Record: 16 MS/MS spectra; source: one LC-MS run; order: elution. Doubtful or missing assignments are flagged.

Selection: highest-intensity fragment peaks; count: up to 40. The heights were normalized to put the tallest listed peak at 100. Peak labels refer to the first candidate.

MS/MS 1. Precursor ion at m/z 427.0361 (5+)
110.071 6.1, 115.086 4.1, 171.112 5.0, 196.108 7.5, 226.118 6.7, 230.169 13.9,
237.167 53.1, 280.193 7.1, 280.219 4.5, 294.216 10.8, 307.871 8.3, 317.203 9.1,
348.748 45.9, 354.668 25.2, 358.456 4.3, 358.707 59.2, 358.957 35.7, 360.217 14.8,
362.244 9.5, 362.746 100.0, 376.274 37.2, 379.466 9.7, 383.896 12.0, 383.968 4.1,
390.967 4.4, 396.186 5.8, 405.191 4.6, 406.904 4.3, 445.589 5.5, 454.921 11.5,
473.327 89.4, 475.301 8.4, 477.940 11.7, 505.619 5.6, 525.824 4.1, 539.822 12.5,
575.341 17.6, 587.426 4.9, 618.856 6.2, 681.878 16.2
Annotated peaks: b(2)^2+ (362.746), y(2) (473.327), y(2)^2+ (237.167), y(1) (376.274), b(6)^2+ (575.341), b(9)-98^2+ (681.878), b(5)^3+ (360.217), cleaved tag (230.169), b(5)^2+ (539.822), b(6)^3+ (383.896), b(1)^2+ (294.216), b(4)^3+ (317.203), b(4)^2+ (475.301), internal PQ (226.118), b(7)^2+ (618.856), imm. H (110.071), b(1) (587.426)
Suggested sequence: [TMT6plex]-K[TMT6plex]HPQEASGS[Phospho]PTPK[TMT6plex] (confidence 85%); alternatively [TMT6plex]-K[TMT6plex]HPQEASGSPT[Phospho]PK[TMT6plex] (confidence 5%)
Chemical formula: C82[13C]12H155N21[15N]3O29P
Organism: Danio rerio
Order taken from the database: P3-Q4, G8-T11

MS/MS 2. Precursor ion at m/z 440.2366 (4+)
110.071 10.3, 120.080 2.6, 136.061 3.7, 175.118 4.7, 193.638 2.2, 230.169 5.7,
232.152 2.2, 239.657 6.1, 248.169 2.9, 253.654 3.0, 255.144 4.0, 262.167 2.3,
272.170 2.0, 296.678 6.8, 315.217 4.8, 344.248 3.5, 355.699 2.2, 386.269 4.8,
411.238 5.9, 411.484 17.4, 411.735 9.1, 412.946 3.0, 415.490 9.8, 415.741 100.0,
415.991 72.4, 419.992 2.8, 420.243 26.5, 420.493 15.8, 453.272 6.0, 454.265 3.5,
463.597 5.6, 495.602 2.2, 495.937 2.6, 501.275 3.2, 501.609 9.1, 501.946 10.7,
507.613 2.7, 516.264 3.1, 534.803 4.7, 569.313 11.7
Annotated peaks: parent-98^4+ (415.741), parent-98^4+ iso1 (415.991), y(7)-98^2+ (569.313), imm. H (110.071), b(3)-98^2+ (296.678), y(5)^2+ (453.272), cleaved tag (230.169), b(1) (386.269), y(3)^2+ (315.217), y(1) (175.118), y(6)^2+ (534.803), y(2)-17 (255.144), b(6)-98^2+ (516.264), b(2)-17^2+ (253.654), imm. F (120.080), b(2)^2+ (262.167), b(1)^2+ (193.638), y(2) (272.170)
Suggested sequence: [TMT6plex]-RHS[Phospho]YFEK[TMT6plex]PR (confidence 99%)
Chemical formula: C71[13C]8H123N20[15N]2O21P
Organism: Danio rerio
Order taken from the database: F5-E6

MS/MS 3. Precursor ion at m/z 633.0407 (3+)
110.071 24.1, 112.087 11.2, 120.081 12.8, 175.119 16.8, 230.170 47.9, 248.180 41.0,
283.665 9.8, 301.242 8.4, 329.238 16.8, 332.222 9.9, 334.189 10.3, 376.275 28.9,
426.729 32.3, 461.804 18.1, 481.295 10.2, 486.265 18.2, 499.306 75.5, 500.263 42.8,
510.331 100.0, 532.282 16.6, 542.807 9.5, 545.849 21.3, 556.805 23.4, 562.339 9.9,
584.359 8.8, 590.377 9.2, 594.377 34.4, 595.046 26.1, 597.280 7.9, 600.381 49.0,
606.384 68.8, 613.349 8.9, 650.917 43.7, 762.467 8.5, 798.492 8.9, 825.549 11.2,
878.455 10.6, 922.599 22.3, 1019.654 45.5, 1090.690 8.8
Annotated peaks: y(7)^2+ (510.331), b(3)-98 (499.306), parent-98^3+ (600.381), cleaved tag (230.170), y(7) (1019.654), y(10)^2+ (650.917), y(6) (922.599), y(8)^2+ (545.849), y(6)^2+ (461.804), y(1) (175.119), b(1) (329.238), imm. R-17 (112.087), y(5) (825.549), b(6) (878.455), y(8) (1090.690), a(1) (301.242), b(3) (597.280)
Suggested sequence: [TMT6plex]-VST[Phospho]PLAPPPK[TMT6plex]PVR (confidence 65%); alternatively [TMT6plex]-VS[Phospho]TPLAPPPK[TMT6plex]PVR (confidence 35%)
Organism: Danio rerio

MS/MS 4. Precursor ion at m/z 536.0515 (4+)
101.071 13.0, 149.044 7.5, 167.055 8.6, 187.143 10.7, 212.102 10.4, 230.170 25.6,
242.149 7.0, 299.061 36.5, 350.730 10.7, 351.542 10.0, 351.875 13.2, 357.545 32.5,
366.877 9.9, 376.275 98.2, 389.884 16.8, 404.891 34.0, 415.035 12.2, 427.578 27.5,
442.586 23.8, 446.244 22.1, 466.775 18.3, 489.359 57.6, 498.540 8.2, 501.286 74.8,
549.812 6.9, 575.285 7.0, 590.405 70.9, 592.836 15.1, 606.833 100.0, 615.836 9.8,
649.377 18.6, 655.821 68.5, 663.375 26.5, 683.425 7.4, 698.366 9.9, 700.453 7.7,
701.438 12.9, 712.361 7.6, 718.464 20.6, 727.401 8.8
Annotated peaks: b(7)-98^2+ (606.833), y(1) (376.275), b(5)-98^2+ (501.286), y(3) (590.405), b(7)^2+ (655.821), y(2) (489.359), b(8)-98^2+ (663.375), cleaved tag (230.170), b(2) (446.244), y(4) (718.464), b(4)^2+ (466.775), imm. Q (101.071), y(4)-17 (701.438), y(4)-18^2+ (350.730), internal PN (212.102), b(9)-98^2+ (727.401), y(4)-18 (700.453), b(8)^2+ (712.361), internal LQ (242.149), b(3) (575.285), b(6)-98^2+ (549.812)
Suggested sequence: [TMT6plex]-TDEK[TMT6plex]S[Phospho]PNLQTLK[TMT6plex] (confidence 99%)
Chemical formula: C82[13C]12H161N19[15N]3O31P
Organism: Danio rerio
Order taken from the database: T1-D2, S5-N7

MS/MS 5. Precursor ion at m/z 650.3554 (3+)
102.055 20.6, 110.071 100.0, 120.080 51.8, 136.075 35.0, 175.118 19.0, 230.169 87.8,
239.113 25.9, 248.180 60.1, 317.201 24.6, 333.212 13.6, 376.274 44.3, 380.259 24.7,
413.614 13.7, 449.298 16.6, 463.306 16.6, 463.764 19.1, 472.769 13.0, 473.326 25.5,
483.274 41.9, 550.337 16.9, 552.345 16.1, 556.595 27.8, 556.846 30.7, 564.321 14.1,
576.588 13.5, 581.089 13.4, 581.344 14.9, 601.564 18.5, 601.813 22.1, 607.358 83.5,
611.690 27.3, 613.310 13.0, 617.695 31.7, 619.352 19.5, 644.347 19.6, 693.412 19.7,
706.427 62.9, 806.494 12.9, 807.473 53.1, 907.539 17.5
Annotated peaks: imm. H (110.071), cleaved tag (230.169), y(4) (607.358), y(5) (706.427), y(6) (807.473), y(1) (376.274), b(3)-98 (483.274), parent-98^3+ (617.695), internal TH (239.113), b(1) (317.201), b(5)-98 (693.412), parent-18^3+ (644.347), y(7)-18^2+ (463.764), b(7)-98 (907.539), y(3) (550.337), y(2) (463.306), y(7)^2+ (472.769), b(9)-18^2+ (613.310), b(6)-98 (806.494)
Suggested sequence: [TMT6plex]-SPS[Phospho]PLLTHTVGSSK[TMT6plex] (confidence 98%)
Chemical formula: C77[13C]8H144N19[15N]2O28P
Organism: Danio rerio
Order taken from the database: P2-T7

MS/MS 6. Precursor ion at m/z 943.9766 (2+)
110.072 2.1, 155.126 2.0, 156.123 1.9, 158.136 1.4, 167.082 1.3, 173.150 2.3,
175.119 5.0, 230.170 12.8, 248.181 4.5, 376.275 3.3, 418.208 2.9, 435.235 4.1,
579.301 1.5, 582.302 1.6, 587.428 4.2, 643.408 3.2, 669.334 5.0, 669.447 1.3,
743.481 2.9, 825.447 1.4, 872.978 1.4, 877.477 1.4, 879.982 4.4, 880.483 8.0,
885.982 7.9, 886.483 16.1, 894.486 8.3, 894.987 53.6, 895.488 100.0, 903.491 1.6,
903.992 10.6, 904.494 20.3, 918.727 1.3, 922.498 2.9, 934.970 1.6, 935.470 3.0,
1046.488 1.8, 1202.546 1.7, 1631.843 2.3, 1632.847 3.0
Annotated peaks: parent-98^2+ iso1 (895.488), parent-98^2+ (894.987), cleaved tag (230.170), y(5) (669.334), y(1) (175.119), b(1) (587.428), y(3) (435.235), parent-17^2+ (935.470), b(3)-98 (743.481), y(3)-17 (418.208), y(8) (1046.488), y(10)-98 (1202.546), y(4) (582.302), parent-18^2+ (934.970)
Suggested sequence: [TMT6plex]-K[TMT6plex]SS[Phospho]FTESFPYR (confidence 55%); alternatively [TMT6plex]-K[TMT6plex]S[Phospho]SFTESFPYR (confidence 40%)
Organism: Danio rerio

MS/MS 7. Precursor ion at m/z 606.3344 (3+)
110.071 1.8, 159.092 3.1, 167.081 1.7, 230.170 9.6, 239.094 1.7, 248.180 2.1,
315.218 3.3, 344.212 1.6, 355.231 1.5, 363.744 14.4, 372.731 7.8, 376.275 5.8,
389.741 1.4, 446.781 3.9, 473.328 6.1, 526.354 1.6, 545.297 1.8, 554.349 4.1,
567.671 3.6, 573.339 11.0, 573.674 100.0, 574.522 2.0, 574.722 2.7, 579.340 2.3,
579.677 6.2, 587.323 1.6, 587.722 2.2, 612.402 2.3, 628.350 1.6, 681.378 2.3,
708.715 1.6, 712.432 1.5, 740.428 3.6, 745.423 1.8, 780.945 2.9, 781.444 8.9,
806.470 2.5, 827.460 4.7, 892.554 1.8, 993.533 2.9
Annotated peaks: parent-98^3+ (573.674), y(4)^2+ (363.744), cleaved tag (230.170), y(1) (376.275), b(6) (827.460), b(4) (554.349), y(6)-98^2+ (446.781), b(5) (740.428), y(3)^2+ (315.218), imm. W (159.092), b(8)-98 (993.533), y(3)-17 (612.402), y(6)-98 (892.554), b(2) (344.212), a(4) (526.354), a(5) (712.432), y(4)-17^2+ (355.231)
Suggested sequence: [TMT6plex]-GGPLWSPS[Phospho]PPRK[TMT6plex] (confidence 99%)
Chemical formula: C75[13C]8H132N19[15N]2O22P
Organism: Danio rerio
Order taken from the database: G1-G2, P3-L4, P7-S8, P10-R11

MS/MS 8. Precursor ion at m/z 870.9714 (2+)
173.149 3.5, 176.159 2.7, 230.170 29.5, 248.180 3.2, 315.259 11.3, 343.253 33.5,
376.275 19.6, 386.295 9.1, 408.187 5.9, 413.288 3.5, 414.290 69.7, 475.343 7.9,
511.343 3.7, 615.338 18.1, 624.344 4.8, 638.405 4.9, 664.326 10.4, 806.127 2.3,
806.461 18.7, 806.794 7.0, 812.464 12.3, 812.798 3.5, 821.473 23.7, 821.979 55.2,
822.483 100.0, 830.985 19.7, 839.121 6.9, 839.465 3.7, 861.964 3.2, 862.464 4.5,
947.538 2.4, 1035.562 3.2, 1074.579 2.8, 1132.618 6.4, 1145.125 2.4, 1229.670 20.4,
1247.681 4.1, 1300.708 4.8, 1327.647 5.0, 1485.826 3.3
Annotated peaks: y(5) (822.483), b(2) (414.290), parent-98^2+ (821.979), b(1) (343.253), cleaved tag (230.170), b(7)-98 (821.473), y(10)-98 (1229.670), y(1) (376.275), y(10)-98^2+ (615.338), a(1) (315.259), y(10)^2+ (664.326), a(2) (386.295), y(2) (475.343), y(9)-98 (1132.618), y(10) (1327.647), y(3) (638.405), y(11)-98 (1300.708), parent-18^2+ iso1 (862.464), b(3) (511.343), parent-18^2+ (861.964), y(8)-98 (1035.562)
Suggested sequence: [TMT6plex]-LAPPSGS[Phospho]PSYVK[TMT6plex] (confidence 80%); alternatively [TMT6plex]-LAPPS[Phospho]GSPSYVK[TMT6plex] (confidence 15%)
Organism: Danio rerio

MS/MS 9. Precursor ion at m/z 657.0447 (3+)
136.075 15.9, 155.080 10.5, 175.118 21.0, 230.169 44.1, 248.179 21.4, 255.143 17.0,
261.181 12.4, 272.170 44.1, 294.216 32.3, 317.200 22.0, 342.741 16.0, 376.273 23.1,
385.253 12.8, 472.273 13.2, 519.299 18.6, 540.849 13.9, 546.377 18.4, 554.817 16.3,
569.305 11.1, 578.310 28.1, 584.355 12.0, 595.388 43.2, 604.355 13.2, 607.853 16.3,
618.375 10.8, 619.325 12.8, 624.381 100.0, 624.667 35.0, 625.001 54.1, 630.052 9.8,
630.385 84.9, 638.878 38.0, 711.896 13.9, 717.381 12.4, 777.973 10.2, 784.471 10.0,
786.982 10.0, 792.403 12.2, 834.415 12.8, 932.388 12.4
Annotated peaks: parent-98^3+ (624.381), cleaved tag (230.169), y(2) (272.170), y(5) (595.388), b(11)-98^2+ (638.878), b(1) (317.200), y(1) (175.118), y(2)-17 (255.143), y(3) (385.253), b(4) (584.355), y(15)-98^2+ (777.973), b(6) (784.471)
Suggested sequence: [TMT6plex]-SPGILSPGIRS[Phospho]PIIPR (confidence 90%)
Chemical formula: C83[13C]4H151N23[15N]O25P
Organism: Danio rerio
Order taken from the database: P2-I4, L5-S6, P7-S11, P12-I13

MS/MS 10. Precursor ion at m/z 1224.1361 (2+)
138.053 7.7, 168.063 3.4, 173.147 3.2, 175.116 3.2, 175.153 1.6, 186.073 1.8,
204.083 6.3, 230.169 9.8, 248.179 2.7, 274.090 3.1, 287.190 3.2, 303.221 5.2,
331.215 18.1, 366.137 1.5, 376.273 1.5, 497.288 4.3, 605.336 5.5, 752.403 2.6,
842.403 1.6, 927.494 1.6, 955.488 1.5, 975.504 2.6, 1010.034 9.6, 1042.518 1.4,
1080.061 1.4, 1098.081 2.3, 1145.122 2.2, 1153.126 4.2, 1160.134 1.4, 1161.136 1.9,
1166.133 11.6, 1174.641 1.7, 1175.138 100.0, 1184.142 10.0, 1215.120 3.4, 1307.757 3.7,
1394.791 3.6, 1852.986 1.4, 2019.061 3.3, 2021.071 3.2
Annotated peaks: parent-98^2+ (1175.138), b(1) (331.215), cleaved tag (230.169), y(16)-98^2+ (1010.034), y(5) (605.336), a(1) (303.221), b(3)-98 (497.288), y(9) (1307.757), y(10) (1394.791), parent-18^2+ (1215.120), y(16)-98 (2019.061), y(1) (175.116), y(6) (752.403), b(6)-98 (842.403), b(7)-98 (955.488), y(14) (1852.986), b(8)-98 (1042.518)
Suggested sequence: [TMT6plex]-TPS[Phospho]SEEISPTK[TMT6plex]FPGLYR (confidence 95%)
Chemical formula: C102[13C]8H174N23[15N]2O35P
Organism: Danio rerio
Order taken from the database: P2-S3, S4-I7, P9-K11, P13-Y16

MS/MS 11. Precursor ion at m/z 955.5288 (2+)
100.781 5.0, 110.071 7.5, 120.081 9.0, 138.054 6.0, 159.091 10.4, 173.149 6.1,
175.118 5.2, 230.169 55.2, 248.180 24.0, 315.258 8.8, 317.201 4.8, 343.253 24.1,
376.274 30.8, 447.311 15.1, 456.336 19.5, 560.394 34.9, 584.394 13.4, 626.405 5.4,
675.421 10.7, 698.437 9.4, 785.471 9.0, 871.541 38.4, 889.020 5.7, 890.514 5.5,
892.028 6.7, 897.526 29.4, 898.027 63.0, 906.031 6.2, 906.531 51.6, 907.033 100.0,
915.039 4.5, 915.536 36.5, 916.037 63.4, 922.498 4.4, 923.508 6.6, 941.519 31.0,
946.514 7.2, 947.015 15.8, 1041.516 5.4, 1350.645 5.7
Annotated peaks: parent-98^2+ iso1 (907.033), cleaved tag (230.169), parent-98^2+ (906.531), y(6) (871.541), y(3) (560.394), b(7)-98 (941.519), y(1) (376.274), b(1) (343.253), b(2) (456.336), parent-17^2+ (947.015), y(2) (447.311), b(3) (584.394), y(4) (675.421), b(4) (698.437), b(5) (785.471), a(1) (315.258), parent-18^2+ (946.514), b(10) (1350.645)
Suggested sequence: [TMT6plex]-LLQNSSS[Phospho]PVDLAK[TMT6plex] (confidence 70%); alternatively [TMT6plex]-LLQNSS[Phospho]SPVDLAK[TMT6plex] (confidence 25%)
Organism: Danio rerio

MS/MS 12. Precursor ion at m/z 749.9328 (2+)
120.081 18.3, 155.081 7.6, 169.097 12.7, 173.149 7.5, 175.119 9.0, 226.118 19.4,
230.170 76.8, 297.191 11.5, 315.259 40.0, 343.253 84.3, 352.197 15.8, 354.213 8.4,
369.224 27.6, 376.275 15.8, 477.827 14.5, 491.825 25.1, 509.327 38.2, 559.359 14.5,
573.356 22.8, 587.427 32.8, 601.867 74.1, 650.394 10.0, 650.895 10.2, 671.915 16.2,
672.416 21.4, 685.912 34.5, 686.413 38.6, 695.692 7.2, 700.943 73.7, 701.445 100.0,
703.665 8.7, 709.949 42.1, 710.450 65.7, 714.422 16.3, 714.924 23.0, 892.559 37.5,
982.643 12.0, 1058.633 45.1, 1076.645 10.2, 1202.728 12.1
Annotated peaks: parent-98^2+ iso1 (701.445), b(1) (343.253), cleaved tag (230.170), parent-98^2+ (700.943), y(10)-98 (1058.633), a(1) (315.259), b(3)-98 (509.327), y(8) (892.559), y(3) (369.224), y(3)-17 (352.197), y(1) (175.119)
Suggested sequence: [TMT6plex]-LPS[Phospho]PTLVIPPR (confidence 90%)
Chemical formula: C64[13C]4H117N15[15N]O19P
Organism: Danio rerio
Order taken from the database: P2-S3, P4-I8

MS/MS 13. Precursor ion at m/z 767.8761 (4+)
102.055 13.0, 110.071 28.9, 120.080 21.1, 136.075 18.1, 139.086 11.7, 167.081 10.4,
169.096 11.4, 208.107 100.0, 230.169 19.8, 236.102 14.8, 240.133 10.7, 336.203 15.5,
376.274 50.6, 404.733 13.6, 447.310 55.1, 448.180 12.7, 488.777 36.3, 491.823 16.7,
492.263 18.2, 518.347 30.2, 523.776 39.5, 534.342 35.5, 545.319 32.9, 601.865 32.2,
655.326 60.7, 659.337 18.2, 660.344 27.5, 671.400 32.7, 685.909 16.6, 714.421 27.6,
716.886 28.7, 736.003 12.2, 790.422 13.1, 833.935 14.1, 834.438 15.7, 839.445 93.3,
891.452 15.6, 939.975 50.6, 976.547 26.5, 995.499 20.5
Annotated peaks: b(5) (839.445), b(3) (655.326), y(2) (447.310), y(1) (376.274), y(15)^2+ (939.975), y(7)^2+ (488.777), y(3) (534.342), y(8)^2+ (545.319), y(4) (671.400), imm. H (110.071), y(11)^2+ (716.886), y(10)^2+ (660.344), y(7) (976.547), imm. F (120.080), b(7)-98 (995.499), cleaved tag (230.169), b(2) (492.263), y(16)^3+ (659.337), imm. Y (136.075), y(13)^2+ iso1 (834.438), y(14)^2+ (891.452), y(4)^2+ (336.203), y(13)^2+ (833.935), y(5)^2+ (404.733), y(12)^2+ (790.422), internal PA (169.096)
Suggested sequence: [TMT6plex]-DFYLASS[Phospho]PPDSFLDDLPAHHSAK[TMT6plex] (confidence 85%); alternatively [TMT6plex]-DFYLAS[Phospho]SPPDSFLDDLPAHHSAK[TMT6plex] (confidence 15%)
Chemical formula: C131[13C]8H205N30[15N]2O44P
Organism: Danio rerio
Order taken from the database: D1-F2, L4-A5, S6-S7, P17-A18

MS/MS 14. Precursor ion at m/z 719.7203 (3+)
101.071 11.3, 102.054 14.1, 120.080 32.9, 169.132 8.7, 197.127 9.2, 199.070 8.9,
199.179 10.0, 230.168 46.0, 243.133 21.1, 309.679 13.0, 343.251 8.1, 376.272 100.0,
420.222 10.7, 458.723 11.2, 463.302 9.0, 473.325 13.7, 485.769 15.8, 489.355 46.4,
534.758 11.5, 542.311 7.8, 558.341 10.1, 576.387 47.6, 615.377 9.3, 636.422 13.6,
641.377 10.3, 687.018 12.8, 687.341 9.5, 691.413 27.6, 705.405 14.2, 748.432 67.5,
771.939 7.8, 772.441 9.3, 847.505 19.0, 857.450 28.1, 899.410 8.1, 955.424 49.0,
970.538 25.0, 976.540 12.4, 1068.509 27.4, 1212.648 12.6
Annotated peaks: y(1) (376.272), y(5) (748.432), b(7) (955.424), y(3) (576.387), y(2) (489.355), cleaved tag (230.168), b(7)-98 (857.450), y(4) (691.413), b(8) (1068.509), b(8)-98 (970.538), internal EL (243.133), y(6) (847.505), imm. E (102.054), b(10)-98 (1212.648), y(7) (976.540), b(5)-98 (641.377)
Suggested sequence: [TMT6plex]-AALS[Phospho]SSELLEVGDSLK[TMT6plex] (confidence 55%); alternatively [TMT6plex]-AALSS[Phospho]SELLEVGDSLK[TMT6plex] (confidence 30%); alternatively [TMT6plex]-AALSSS[Phospho]ELLEVGDSLK[TMT6plex] (confidence 10%)
Organism: Danio rerio

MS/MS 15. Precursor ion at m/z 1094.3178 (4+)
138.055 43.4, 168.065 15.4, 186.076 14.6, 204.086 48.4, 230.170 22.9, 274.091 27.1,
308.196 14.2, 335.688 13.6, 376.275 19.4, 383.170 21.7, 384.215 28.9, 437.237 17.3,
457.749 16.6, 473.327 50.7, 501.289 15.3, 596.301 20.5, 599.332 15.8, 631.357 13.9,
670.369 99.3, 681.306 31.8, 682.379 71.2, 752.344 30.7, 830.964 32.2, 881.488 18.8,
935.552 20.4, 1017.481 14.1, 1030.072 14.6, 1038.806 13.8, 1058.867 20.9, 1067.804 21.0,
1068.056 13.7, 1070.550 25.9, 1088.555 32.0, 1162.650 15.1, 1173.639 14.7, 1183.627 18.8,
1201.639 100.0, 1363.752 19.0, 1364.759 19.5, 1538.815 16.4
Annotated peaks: b(10) (1201.639), b(5) (670.369), y(10)^2+ (682.379), y(2) (473.327), y(13)^2+ (830.964), b(9) (1088.555), internal PPIEED (681.306), b(9)-18 (1070.550), cleaved tag (230.170), y(6) (935.552), y(10) iso1 (1364.759), y(1) (376.275), y(10) (1363.752), y(14)^2+ (881.488), b(10)-18 (1183.627), internal PPIE (437.237), b(4) (599.332), y(20)-98^2+ (1162.650), a(10) (1173.639), y(17)^2+ (1030.072), internal LPP (308.196)
Suggested sequence: [TMT6plex]-APSNAPFSSLPPIEEDAPVS[Phospho]PSITPLSPPFSPVHEPK[TMT6plex] (confidence 85%)
Chemical formula: C192[13C]8H308N43[15N]2O62P
Organism: Danio rerio
Order taken from the database: A1-N4, P6-S9, P11-S20, P21-I23, P25-S27, P28-S31, P32-E35

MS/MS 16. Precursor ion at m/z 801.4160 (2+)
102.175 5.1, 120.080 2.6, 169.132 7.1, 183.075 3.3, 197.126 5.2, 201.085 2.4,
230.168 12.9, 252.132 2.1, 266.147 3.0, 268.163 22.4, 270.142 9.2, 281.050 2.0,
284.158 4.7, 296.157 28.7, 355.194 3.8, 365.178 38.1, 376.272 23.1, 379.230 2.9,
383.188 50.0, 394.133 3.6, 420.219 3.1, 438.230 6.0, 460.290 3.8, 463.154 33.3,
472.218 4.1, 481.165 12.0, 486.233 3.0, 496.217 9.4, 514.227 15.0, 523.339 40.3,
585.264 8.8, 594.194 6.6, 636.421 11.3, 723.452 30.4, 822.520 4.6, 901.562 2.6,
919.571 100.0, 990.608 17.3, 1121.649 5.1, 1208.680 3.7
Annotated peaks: y(6) (919.571), b(4)-98 (383.188), y(2) (523.339), b(4)-18 (463.154), y(4) (723.452), b(3)-98 (296.157), y(1) (376.272), internal APV (268.163), y(7) (990.608), b(5)-98 (514.227), cleaved tag (230.168), b(4) (481.165), y(3) (636.421), b(6)-98 (585.264), internal PV-28 (169.132), b(5)-18 (594.194), internal PV (197.126), y(8) (1121.649), internal PVS (284.158), y(5) (822.520), y(6)^2+ (460.290), internal APVS (355.194), y(9) (1208.680), b(3) (394.133), b(2)-98 (183.075), internal PVS-18 (266.147), imm. F (120.080), y(6)-18 (901.562), b(2) (281.050)
Suggested sequence: [Acetyl]-AS[Phospho]LSMAPVSIFK[TMT6plex] (confidence 99%)
Chemical formula: C67[13C]4H118N14[15N]O22PS
Organism: Danio rerio
Order taken from the database: A1-S2

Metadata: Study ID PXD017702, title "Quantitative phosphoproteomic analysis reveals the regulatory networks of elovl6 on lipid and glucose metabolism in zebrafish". Biological source: Danio rerio. The sample: material: liver; extract: IMAC phosphopeptide enrichment; tmt mix: wild type and elovl6 knockout livers. Digestion: trypsin. The instrument in this experiment was Q Exactive Plus; ions were fragmented by HCD.